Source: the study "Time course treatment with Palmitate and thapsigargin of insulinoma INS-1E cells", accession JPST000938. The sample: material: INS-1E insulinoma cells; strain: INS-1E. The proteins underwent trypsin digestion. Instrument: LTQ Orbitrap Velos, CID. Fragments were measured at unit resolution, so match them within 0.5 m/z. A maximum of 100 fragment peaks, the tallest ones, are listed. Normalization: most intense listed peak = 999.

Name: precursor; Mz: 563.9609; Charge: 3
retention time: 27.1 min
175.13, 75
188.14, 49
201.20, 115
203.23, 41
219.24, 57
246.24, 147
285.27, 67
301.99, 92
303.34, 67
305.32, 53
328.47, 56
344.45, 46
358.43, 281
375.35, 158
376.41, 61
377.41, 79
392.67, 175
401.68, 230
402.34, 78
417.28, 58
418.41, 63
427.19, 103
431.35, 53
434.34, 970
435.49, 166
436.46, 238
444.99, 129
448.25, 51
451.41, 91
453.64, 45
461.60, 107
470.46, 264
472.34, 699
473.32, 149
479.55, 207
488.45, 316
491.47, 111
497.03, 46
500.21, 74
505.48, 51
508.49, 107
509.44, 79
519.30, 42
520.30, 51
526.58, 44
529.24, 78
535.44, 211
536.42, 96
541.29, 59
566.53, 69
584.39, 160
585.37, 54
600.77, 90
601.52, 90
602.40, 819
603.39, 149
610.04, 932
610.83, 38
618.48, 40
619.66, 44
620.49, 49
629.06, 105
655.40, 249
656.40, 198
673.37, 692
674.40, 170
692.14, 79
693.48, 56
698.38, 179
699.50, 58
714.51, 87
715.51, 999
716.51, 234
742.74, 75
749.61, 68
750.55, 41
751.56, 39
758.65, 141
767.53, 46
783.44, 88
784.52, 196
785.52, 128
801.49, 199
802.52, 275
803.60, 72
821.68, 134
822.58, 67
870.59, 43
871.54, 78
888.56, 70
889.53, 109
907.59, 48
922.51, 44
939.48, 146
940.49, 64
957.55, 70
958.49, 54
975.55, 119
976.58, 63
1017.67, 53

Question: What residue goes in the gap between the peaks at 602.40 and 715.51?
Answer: Here the gap is 113.11, a match for leucine or isoleucine (L/I) with its residue mass of 113.08.

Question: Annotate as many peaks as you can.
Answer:
175.13 y(1)
246.24 y(2)
375.35 y(3)
434.34 b(1)
435.49 b(1) iso1
436.46 b(6)-H2O²⁺ or y(8)-NH3²⁺
444.99 y(8)²⁺
472.34 y(4)
473.32 y(4) iso1
488.45 y(9)²⁺
584.39 b(3)-H2O
585.37 b(3)-H2O iso1
602.40 b(3)
603.39 b(3) iso1
610.04 b(9)²⁺
629.06 y(12)²⁺
655.40 y(6)-H2O
673.37 y(6)
674.40 y(6) iso1
715.51 b(4)
716.51 b(4) iso1
758.65 b(12)²⁺
783.44 y(7)-H2O
784.52 b(5)-H2O
785.52 b(5)-H2O iso1
801.49 y(7)
802.52 b(5)
803.60 b(5) iso1
888.56 y(8)
889.53 b(6)
957.55 y(9)-H2O
975.55 y(9)
976.58 y(9) iso1
1017.67 b(7)

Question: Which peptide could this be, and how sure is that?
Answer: [iTRAQ8plex]-EPAISSQNSPEAR
Conf.: very high
Lower-ranked matches: none

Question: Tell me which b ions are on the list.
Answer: b1, b3, b4, b5, b6, b7, b9 and b12.

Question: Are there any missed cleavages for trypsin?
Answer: Zero.

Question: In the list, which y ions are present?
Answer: y1, y2, y3, y4, y6, y7, y8, y9 and y12.

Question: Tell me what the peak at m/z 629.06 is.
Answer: The identity of the m/z 629.06 peak is y(12)²⁺: the last 12 residues (PAISSQNSPEAR), charge 2+.